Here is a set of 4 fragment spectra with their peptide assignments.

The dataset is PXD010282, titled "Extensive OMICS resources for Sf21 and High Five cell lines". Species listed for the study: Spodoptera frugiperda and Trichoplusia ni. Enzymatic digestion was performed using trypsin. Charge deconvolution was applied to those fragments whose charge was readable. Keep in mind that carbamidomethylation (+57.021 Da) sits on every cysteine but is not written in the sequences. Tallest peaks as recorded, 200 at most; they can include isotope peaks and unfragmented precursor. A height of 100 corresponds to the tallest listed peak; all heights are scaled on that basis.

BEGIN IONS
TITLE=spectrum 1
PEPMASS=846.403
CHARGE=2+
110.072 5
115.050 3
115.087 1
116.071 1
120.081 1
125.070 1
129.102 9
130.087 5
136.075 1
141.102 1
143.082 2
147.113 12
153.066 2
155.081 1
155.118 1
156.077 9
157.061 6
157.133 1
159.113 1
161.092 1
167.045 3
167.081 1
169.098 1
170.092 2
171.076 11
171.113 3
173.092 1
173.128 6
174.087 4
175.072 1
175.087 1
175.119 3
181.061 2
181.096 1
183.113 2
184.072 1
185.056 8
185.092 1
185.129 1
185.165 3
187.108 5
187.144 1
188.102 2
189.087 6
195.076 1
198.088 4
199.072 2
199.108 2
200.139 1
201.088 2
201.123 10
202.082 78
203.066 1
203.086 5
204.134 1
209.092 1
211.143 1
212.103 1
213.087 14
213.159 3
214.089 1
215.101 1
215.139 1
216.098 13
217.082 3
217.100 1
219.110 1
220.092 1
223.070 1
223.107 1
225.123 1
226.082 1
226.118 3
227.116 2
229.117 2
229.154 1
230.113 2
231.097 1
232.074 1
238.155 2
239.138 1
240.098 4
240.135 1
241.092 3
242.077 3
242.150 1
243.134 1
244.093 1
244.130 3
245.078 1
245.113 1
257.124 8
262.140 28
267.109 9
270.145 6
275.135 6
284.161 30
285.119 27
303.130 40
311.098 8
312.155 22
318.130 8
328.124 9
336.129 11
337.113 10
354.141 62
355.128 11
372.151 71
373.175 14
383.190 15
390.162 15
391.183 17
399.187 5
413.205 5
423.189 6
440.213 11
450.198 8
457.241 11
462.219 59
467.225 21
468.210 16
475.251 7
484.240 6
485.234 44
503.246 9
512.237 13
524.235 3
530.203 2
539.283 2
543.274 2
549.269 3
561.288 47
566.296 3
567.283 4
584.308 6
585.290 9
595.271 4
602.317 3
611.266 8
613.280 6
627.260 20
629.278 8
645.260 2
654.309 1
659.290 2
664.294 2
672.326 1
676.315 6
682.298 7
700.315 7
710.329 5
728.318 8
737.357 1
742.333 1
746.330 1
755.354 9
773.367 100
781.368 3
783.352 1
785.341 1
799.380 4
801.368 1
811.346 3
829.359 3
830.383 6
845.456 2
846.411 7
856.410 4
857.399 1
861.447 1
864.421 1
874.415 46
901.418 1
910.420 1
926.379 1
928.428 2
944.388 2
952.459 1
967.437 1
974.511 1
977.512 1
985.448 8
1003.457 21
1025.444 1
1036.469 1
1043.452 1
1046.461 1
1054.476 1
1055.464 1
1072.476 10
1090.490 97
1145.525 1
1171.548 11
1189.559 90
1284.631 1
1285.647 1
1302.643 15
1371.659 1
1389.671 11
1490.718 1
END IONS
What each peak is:
147.113	y1
262.140	y2
391.183	y3
462.219	y4
561.288	y5
676.315	y6
773.367	y7
874.415	y8
1003.457	y9
1090.490	y10
1189.559	y11
1302.643	y12
1389.671	y13
1490.718	y14
202.082	b2
303.130	b3
390.162	b4
503.246	b5
602.317	b6
129.102	y1-18
130.087	y1-17
244.130	y2-18
245.113	y2-17
373.175	y3-18
543.274	y5-18
659.290	y6-17
755.354	y7-18
856.410	y8-18
985.448	y9-18
1072.476	y10-18
1171.548	y11-18
1284.631	y12-18
1371.659	y13-18
737.357	y14-17(2+)
184.072	b2-18
185.056	b2-17
285.119	b3-18
372.151	b4-18
485.234	b5-18
584.308	b6-18
585.290	b6-17
672.326	b7-17
801.368	b8-17
901.418	b9-18
174.087	a2
275.135	a3
475.251	a5
159.113	internal VS-28
161.092	internal TS-28
169.098	internal VS-18
171.076	internal TS-18
171.113	internal VA
173.092	internal AE-28
173.128	internal SI-28
181.096	internal TP-18
183.113	internal SI-18
185.092	internal PD-28
185.165	internal IV-28
187.108	internal VS
188.102	internal NT-28
189.087	internal TS
198.088	internal NT-18
199.072	internal SE-18
199.108	internal TP
201.088	internal AE
201.123	internal SI
213.087	internal PD
213.159	internal IV
215.101	internal DV
216.098	internal NT
217.082	internal SE
231.097	internal ET
245.078	internal ED
312.155	internal PDV
318.130	internal SET
383.190	internal PDVA
413.205	internal TPDV
512.237	internal PDVAE
627.260	internal PDVAED
203.086	b2 13C
214.089	internal PD 13C
217.100	internal NT 13C
Top hit: SNTSIVSETPDVAEDK, 99%
Theoretical neutral mass: 1690.7897 Da
Cleavages seen: 14 of 15
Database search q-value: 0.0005
Neutral mass: 1690.791 Da

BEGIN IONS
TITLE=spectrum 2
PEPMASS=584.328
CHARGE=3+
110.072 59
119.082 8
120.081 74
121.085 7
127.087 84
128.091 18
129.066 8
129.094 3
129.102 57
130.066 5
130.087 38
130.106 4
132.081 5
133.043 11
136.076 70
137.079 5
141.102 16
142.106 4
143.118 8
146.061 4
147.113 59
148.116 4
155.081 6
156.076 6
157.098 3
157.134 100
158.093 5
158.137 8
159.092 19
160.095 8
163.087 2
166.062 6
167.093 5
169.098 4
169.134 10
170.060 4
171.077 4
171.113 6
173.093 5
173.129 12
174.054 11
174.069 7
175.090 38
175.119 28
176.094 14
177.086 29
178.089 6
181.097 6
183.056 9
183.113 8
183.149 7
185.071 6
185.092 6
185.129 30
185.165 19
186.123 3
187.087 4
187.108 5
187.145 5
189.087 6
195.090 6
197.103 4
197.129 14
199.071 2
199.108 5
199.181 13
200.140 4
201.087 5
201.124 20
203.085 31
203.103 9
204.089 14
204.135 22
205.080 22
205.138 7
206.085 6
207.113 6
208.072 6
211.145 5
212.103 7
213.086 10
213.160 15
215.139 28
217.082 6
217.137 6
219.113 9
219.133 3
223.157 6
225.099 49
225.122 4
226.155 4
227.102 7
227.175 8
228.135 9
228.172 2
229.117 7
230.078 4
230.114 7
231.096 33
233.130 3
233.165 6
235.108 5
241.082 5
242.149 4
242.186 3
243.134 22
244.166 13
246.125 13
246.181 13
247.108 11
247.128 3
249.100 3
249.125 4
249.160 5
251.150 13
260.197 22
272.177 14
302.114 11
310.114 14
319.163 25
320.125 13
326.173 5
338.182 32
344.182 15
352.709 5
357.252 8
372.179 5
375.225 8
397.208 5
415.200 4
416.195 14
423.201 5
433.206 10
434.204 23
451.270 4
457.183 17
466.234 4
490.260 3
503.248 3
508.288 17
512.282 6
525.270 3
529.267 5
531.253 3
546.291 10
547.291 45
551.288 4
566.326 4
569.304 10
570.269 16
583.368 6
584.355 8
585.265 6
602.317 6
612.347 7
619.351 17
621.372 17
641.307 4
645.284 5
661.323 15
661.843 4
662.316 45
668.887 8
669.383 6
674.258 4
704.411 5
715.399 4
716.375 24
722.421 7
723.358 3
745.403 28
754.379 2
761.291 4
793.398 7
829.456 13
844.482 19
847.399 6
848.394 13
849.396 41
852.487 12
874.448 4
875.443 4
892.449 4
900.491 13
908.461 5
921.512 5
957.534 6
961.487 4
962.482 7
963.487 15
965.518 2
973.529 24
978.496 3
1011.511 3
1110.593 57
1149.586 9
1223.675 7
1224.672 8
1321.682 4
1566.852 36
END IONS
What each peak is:
147.113	y1
246.181	y2
375.225	y3
973.529	y8
1110.593	y9
1223.675	y10
612.347	y10(2+)
668.887	y11(2+)
1566.852	y13
185.129	b2
129.102	y1-18
130.087	y1-17
228.172	y2-18
547.291	y9-17(2+)
397.208	b4-18
157.134	a2
326.173	internal ITE-18
344.182	internal ITE
110.072	imm H
130.106	y1-18 13C
148.116	y1 13C
158.137	a2 13C
669.383	y11(2+) 13C
1224.672	y10 13C
Top hit: AITEILHEAERLEVK, 99%
Theoretical neutral mass: 1749.9625 Da
Cleavages seen: 8 of 14
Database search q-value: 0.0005
Neutral mass: 1749.962 Da
Likely interfering peptide: SHLIGLTQALFGHDIK [z=3] - b2 225.099, y2 260.197, b3 338.182, b4 451.270, b5 508.288, y4 512.282, y5 569.304, b6 621.372, y6 716.375, b7 722.421, y7 829.456, y8 900.491, b9 921.512

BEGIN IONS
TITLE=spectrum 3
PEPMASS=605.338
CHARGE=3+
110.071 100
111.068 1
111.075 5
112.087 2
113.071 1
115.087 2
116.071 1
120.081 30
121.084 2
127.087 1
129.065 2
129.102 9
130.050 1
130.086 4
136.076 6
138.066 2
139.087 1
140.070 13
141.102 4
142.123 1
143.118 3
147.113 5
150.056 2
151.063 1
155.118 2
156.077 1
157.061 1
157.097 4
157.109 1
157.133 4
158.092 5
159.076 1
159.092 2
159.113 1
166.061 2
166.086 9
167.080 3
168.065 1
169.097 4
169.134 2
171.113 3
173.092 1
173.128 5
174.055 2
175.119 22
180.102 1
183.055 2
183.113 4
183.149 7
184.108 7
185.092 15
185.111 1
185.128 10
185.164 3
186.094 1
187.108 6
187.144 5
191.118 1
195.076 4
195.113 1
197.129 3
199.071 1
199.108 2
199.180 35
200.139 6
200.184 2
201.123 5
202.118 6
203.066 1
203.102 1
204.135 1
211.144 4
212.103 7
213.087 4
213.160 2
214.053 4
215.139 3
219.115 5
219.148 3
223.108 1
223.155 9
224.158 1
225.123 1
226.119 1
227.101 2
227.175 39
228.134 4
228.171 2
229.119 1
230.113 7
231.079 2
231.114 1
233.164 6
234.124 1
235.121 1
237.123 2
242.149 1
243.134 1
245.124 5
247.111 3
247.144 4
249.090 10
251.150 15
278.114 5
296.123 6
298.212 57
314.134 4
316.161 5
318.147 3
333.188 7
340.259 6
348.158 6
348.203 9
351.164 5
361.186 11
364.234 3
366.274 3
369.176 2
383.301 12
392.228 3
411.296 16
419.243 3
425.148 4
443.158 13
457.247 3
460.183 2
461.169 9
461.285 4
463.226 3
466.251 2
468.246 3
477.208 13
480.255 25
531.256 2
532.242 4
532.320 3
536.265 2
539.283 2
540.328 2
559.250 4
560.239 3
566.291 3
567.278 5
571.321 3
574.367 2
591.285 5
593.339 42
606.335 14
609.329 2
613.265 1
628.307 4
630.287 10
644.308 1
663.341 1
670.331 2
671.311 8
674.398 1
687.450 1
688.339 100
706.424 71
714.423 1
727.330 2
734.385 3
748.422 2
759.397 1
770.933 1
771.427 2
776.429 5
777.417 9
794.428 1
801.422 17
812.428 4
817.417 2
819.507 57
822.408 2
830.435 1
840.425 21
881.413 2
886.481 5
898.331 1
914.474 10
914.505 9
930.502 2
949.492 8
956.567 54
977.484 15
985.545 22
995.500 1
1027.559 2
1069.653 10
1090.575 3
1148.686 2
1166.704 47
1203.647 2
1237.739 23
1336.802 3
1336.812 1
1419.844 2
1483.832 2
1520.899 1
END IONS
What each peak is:
175.119	y1
333.188	y3
480.255	y4
593.339	y5
706.424	y6
819.507	y7
956.567	y8
1069.653	y9
1166.704	y10
1237.739	y11
1336.812	y12
1483.832	y13
230.113	b2
995.500	b9
157.109	y1-18
158.092	y1-17
245.124	y2-17
316.161	y3-17
463.226	y4-17
1148.686	y10-18
1419.844	y13-64
1520.899	y14-64
212.103	b2-18
213.087	b2-17
314.134	b3-17
460.183	b4-18
461.169	b4-17
559.250	b5-18
560.239	b5-17
630.287	b6-18
840.425	b8-18
977.484	b9-18
1090.575	b10-18
1203.647	b11-18
202.118	a2
141.102	internal AP-28
143.118	internal VA-28
159.076	internal AS
169.097	internal AP
171.113	internal VA
183.149	internal PL-28
185.092	internal TT-18
199.180	internal LL-28
203.102	internal TT
211.144	internal PL
219.115	internal M[+15.9949]V-28
223.155	internal LH-28
227.175	internal LL
231.079	internal TM[+15.9949]-18
247.111	internal M[+15.9949]V
249.090	internal TM[+15.9949]
251.150	internal LH
318.147	internal M[+15.9949]VA
340.259	internal LLL
348.158	internal TM[+15.9949]V
348.203	internal PLH
364.234	internal LHL
419.243	internal APLH
461.285	internal PLHL
574.367	internal PLHLL
687.450	internal PLHLLL
110.071	imm H
112.087	imm R-17
120.081	imm F
111.075	imm H 13C
121.084	imm F 13C
200.184	internal LL-28 13C
224.158	internal LH-28 13C
231.114	b2 13C
Top hit: QTTM[+15.9949]VAPLHLLLFASR, 99%
Theoretical neutral mass: 1812.9920 Da
Cleavages seen: 13 of 15
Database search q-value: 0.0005
Neutral mass: 1812.992 Da

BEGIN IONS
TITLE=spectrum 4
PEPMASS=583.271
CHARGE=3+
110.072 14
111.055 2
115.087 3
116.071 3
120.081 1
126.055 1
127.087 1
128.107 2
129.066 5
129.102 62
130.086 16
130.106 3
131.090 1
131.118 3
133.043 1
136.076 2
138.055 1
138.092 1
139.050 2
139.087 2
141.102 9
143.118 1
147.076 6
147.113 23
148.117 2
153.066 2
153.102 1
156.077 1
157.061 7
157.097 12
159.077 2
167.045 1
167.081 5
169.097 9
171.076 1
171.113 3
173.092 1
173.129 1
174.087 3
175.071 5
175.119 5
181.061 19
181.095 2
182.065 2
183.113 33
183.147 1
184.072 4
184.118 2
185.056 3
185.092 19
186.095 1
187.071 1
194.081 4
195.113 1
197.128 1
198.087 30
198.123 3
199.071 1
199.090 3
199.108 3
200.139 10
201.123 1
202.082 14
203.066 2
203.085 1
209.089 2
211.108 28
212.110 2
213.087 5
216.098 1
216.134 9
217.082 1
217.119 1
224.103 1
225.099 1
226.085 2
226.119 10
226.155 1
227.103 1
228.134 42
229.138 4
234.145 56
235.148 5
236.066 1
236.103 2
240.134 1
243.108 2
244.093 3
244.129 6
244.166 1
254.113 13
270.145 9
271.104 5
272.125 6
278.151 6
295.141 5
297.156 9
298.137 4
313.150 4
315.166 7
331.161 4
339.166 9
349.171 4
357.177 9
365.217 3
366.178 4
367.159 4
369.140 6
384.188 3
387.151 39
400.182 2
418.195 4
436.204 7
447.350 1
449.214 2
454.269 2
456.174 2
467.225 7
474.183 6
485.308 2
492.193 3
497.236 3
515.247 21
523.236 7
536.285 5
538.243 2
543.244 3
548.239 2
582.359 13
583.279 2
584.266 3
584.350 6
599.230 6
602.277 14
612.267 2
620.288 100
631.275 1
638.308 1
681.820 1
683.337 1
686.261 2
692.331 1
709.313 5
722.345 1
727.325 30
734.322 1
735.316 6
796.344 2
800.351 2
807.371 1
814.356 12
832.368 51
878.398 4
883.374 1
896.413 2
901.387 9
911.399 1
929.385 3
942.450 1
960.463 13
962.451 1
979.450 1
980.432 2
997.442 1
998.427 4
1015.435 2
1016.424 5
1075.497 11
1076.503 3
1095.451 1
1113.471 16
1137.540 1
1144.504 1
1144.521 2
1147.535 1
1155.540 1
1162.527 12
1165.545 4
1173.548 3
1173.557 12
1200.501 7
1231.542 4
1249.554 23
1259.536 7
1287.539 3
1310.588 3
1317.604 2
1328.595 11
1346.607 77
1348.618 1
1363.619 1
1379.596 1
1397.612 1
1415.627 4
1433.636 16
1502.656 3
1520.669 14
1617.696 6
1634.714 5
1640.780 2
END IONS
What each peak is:
147.113	y1
234.145	y2
349.171	y3
436.204	y4
523.236	y5
620.288	y6
735.316	y7
832.368	y8
960.463	y9
1075.497	y10
1162.527	y11
1249.554	y12
1346.607	y13
1433.636	y14
1520.669	y15
1634.714	y16
228.134	b2
315.166	b3
129.102	y1-18
130.086	y1-17
216.134	y2-18
217.119	y2-17
331.161	y3-18
418.195	y4-18
602.277	y6-18
814.356	y8-18
942.450	y9-18
1144.504	y11-18
1231.542	y12-18
1328.595	y13-18
1415.627	y14-18
1502.656	y15-18
1617.696	y16-17
211.108	b2-17
297.156	b3-18
298.137	b3-17
384.188	b4-18
200.139	a2
147.076	internal SS-28
157.061	internal SS-18
157.097	internal SP-28
167.081	internal SP-18
174.087	internal NS-28
175.071	internal SS
184.072	internal NS-18
185.056	internal SD-18
185.092	internal SP
202.082	internal NS
203.066	internal SD
213.087	internal PD
226.155	internal KP
244.129	internal DK
254.113	internal SSP-18
272.125	internal SSP
387.151	internal PSSD
474.183	internal PSSDS
515.247	internal PSSDK
599.230	internal PDPSSD
130.106	y1-18 13C
131.090	y1-17 13C
148.117	y1 13C
186.095	internal SP 13C
203.085	internal NS 13C
212.110	b2-17 13C
229.138	b2 13C
235.148	y2 13C
1076.503	y10 13C
Top hit: LNSSPSSDKPDPSSDSK, 99%
Theoretical neutral mass: 1746.7908 Da
Cleavages seen: 16 of 16
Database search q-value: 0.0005
Neutral mass: 1746.791 Da